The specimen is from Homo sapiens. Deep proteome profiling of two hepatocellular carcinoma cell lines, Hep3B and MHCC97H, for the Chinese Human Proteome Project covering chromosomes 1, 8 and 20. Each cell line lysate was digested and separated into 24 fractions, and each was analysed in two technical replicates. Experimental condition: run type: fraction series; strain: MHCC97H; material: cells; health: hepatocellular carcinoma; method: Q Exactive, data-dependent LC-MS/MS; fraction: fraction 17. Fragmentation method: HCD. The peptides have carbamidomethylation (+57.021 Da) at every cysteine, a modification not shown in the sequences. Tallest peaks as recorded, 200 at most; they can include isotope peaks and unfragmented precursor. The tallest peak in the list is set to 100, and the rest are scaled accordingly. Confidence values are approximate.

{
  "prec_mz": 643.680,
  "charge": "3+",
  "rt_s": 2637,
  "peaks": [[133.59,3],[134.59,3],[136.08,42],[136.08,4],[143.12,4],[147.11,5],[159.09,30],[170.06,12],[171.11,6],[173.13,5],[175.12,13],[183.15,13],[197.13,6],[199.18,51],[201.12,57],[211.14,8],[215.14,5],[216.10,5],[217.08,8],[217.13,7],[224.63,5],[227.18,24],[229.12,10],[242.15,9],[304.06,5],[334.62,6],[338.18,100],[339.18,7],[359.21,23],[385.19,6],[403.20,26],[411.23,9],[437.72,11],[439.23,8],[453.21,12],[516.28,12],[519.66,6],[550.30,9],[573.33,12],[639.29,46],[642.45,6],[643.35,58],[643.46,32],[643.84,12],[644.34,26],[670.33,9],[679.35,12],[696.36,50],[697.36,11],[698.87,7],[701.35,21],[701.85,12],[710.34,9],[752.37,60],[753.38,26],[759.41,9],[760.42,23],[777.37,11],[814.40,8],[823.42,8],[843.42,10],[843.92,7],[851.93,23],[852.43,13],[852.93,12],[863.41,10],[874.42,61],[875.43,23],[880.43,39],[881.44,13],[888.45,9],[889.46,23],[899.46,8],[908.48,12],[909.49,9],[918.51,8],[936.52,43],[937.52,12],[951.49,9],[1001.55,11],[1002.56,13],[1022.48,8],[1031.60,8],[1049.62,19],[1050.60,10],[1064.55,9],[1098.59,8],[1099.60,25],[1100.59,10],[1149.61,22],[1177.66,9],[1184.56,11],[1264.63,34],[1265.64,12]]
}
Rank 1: ILTSLHN(+0.98)GVIQLWDYR
Assignment confidence: very strong
Calculated monoisotopic mass: 1928.0156 Da | Protein's organism: Homo sapiens
Interpreted peaks: 175.12 (y1+), 338.18 (y2+), 453.21 (y3+), 639.29 (y4+), 752.37 (y5+), 880.43 (y6+), 1149.61 (y9+), 1264.63 (y10+), 701.35 (y11++), 851.93 (y14++), 908.48 (y15++), 227.18 (b2+), 936.52 (b9+), 1177.66 (b11+), 863.41 (y6-NH3+), 843.42 (y14-NH3++), 899.46 (y15-H2O++), 918.51 (b9-H2O+), 1031.60 (b10-H2O+), 199.18 (a2+), 173.13 (int(SL-CO)), 197.13 (int(LT-H2O)), 201.12 (int(SL)), 215.14 (int(LT)), 242.15 (int(IQ)), 136.08 (imm Y), 159.09 (imm W), 339.18 (y2+ iso1), 753.38 (y5+ iso1), 843.92 (y14-NH3++ iso1), 852.43 (y14++ iso1), 852.93 (y14++ iso2), 881.44 (y6+ iso1), 937.52 (b9+ iso1), 1265.64 (y10+ iso1)